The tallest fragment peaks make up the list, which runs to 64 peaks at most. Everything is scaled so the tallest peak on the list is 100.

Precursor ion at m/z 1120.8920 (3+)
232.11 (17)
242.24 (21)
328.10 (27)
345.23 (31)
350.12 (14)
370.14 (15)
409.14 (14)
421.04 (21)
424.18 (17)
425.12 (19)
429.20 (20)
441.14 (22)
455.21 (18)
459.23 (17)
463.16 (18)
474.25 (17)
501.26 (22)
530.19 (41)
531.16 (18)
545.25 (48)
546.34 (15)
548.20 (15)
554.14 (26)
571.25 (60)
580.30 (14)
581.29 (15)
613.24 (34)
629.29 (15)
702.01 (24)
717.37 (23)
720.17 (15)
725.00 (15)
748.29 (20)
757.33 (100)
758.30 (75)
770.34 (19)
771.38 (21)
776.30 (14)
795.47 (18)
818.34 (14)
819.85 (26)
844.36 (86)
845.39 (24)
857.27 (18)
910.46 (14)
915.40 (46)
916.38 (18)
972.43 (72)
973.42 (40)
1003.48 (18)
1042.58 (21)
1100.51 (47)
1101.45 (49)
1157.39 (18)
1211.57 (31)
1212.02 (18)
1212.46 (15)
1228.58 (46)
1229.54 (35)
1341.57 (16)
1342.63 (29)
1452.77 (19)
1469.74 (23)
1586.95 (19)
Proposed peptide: GTSC(cam)AAPMVTAISALLM(ox)SLQLQQGASPDAEAVR, 90%
Molecular formula: C140H238N40O49S3
Error: +0.5 ppm
Backbone bonds with an ion: 15 of 32
Source protein: Peptidase S8 and S53, subtilisin, kexin, sedolisin (Tery_2365, Q112I9)
Location: 259-291
Taxon: Trichodesmium erythraeum
Measured neutral mass: 3359.654 Da
Residues the ladder does not order: G1-A6, P7-M8, V9-A11, S13-L19, P27-D28, A31-R33
What each peak is: 345.23 -> y3, 474.25 -> y4, 545.25 -> y5, 757.33 -> y7, 844.36 -> y8, 915.40 -> y9, 972.43 -> y10, 1100.51 -> y11, 1228.58 -> y12, 1341.57 -> y13, 1469.74 -> y14, 1101.45 -> y21^2, 1157.39 -> y22^2, 548.20 -> b6, 776.30 -> b8, 328.10 -> y3-17, 1211.57 -> y12-17, 459.23 -> b5-18, 530.19 -> b6-18, 857.27 -> b9-18, 748.29 -> a8, 531.16 -> b6-18 13C, 546.34 -> y5 13C, 845.39 -> y8 13C, 916.38 -> y9 13C, 973.42 -> y10 13C, 1229.54 -> y12 13C

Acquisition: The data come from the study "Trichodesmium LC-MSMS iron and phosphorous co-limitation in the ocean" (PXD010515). The material is from Trichodesmium erythraeum IMS101. Experimental condition: strain: IMS101. The proteins underwent trypsin digestion. Acquisition instrument: Orbitrap Fusion. Fragment m/z values are accurate only to about 0.5.